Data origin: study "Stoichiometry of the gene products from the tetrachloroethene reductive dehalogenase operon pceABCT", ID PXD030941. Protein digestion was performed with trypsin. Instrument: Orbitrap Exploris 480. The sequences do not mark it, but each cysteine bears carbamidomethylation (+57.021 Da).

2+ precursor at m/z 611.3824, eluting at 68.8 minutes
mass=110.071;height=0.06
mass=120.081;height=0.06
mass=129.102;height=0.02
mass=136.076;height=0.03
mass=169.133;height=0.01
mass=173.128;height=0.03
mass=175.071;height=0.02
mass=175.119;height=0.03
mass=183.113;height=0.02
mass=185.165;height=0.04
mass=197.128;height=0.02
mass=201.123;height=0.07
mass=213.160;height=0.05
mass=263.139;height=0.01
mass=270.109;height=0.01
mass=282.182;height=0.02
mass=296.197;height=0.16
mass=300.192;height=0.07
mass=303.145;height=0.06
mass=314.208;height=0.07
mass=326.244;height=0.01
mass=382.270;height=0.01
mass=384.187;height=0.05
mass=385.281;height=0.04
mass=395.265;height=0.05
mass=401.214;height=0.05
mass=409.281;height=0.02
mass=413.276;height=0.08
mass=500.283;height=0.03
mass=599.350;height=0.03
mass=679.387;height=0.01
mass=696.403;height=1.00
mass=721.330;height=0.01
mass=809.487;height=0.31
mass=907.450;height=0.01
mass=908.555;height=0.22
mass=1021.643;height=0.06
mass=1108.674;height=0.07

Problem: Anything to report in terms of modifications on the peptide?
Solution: Modifications to report: none.

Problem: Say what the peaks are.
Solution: 175.119 [y1]; 401.214 [y3]; 500.283 [y4]; 599.350 [y5]; 696.403 [y6]; 809.487 [y7]; 908.555 [y8]; 1021.643 [y9]; 1108.674 [y10]; 201.123 [b2]; 314.208 [b3]; 413.276 [b4]; 384.187 [y3-NH3]; 183.113 [b2-H2O]; 296.197 [b3-H2O]; 395.265 [b4-H2O]; 173.128 [a2]; 385.281 [a4]; 169.133 [internal-PV-CO]; 185.165 [internal-IV-CO]; 197.128 [internal-PV]; 213.160 [internal-IV]; 282.182 [internal-SIV-H2O]; 300.192 [internal-SIV]; 326.244 [internal-IVL]; 409.281 [internal-VLPV]

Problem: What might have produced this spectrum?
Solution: ISIVLPVVPER, secure

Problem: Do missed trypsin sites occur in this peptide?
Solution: Missed cleavages: none.